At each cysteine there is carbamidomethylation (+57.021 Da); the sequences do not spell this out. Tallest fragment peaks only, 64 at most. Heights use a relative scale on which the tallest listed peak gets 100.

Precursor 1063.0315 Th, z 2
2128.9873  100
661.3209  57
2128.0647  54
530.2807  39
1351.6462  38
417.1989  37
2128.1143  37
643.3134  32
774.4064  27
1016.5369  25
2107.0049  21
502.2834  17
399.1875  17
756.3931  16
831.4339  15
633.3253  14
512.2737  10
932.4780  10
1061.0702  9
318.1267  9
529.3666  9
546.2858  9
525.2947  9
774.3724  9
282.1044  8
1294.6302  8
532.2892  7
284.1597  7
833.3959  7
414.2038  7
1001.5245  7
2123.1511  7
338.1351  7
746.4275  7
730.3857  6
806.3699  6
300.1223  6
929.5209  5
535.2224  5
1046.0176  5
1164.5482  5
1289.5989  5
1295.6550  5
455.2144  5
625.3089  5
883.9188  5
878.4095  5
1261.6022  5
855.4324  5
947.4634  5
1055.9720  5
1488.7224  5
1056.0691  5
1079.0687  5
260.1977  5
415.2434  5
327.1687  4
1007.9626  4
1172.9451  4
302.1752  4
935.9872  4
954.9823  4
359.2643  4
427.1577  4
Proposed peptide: DTTVLMIGDYSNGNDGLVLK
Probability: 0.99
Not ruled out: -
Modifications: none; Theoretical neutral mass: 2124.0409 Da; Precursor error: +3.6 ppm; Bond coverage: 12 of 19; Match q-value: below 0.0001; Source protein: ABC transporter substrate-binding protein (CCNA_01909, A0A0H3C925); Taxon: Caulobacter vibrioides; Precursor neutral mass: 2124.048 Da; Order not fixed by the main ion series: D1-T2, D9-Y10, N12-D15, G16-L17, L19-K20
Peak assignments:
b(6) 661.3209
b(5) 530.2807
y(13) 1351.6462
b(4) 417.1989
b(6)-H2O 643.3134
b(7) 774.4064
y(10) 1016.5369
a(5) 502.2834
b(4)-H2O 399.1875
b(7)-H2O 756.3931
b(8) 831.4339
a(6) 633.3253
b(5)-H2O 512.2737
b(3) 318.1267
y(5) 529.3666
y(12) 1294.6302
b(3)-H2O 300.1223
y(9) 929.5209
y(2) 260.1977
y(18)++ 954.9823
y(3) 359.2643

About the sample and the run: Origin (species): Caulobacter vibrioides NA1000. Experimental condition: strain: NA1000; material: whole cells. The protein sample was treated with trypsin for digestion. The instrument was timsTOF Pro.